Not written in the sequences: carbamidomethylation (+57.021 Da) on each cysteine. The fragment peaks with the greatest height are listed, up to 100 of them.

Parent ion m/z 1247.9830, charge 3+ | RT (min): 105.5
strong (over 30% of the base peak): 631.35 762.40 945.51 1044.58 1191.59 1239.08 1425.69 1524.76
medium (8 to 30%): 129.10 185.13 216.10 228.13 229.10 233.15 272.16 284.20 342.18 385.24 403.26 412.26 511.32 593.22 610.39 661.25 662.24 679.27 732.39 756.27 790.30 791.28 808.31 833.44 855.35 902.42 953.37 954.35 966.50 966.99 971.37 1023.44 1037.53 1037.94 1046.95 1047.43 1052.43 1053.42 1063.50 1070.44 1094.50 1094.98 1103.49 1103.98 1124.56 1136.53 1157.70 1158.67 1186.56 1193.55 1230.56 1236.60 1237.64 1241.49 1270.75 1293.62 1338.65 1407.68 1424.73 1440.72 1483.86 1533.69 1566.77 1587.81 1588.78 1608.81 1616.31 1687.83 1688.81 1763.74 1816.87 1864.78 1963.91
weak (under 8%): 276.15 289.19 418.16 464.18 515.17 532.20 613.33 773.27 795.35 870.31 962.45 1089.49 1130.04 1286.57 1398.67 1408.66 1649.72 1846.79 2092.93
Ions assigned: 289.19 = y3 | 945.51 = y9 | 1044.58 = y10 | 1270.75 = y12 | 1483.86 = y15 | 1566.77 = y29++ | 1616.31 = y30++ | 185.13 = b2 | 284.20 = b3 | 412.26 = b4 | 511.32 = b5 | 610.39 = b6 | 1440.72 = b13 | 1587.81 = b14 | 1130.04 = b20++ | 1236.60 = b23++ | 129.10 = y1-H2O | 272.16 = y3-NH3
Proposed sequence: ALVQVVNCN[+0.9840]GERVFDGELQEGGVLIVPQNFAVAAK
Posterior probability: 0.70
Lower-ranked matches: ALVQVVN[+0.9840]CNGERVFDGELQEGGVLIVPQNFAVAAK, 0.15
Same sequence; the site is what is uncertain.
Measured neutral mass: 3740.927 Da

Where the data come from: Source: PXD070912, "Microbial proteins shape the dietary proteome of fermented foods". Recorded for this sample: material: tempeh; extract: SDS lysate, S-Trap tryptic peptides. The proteins had been digested by trypsin. The measurements used Orbitrap Exploris 480 as the mass spectrometer and HCD for fragmentation.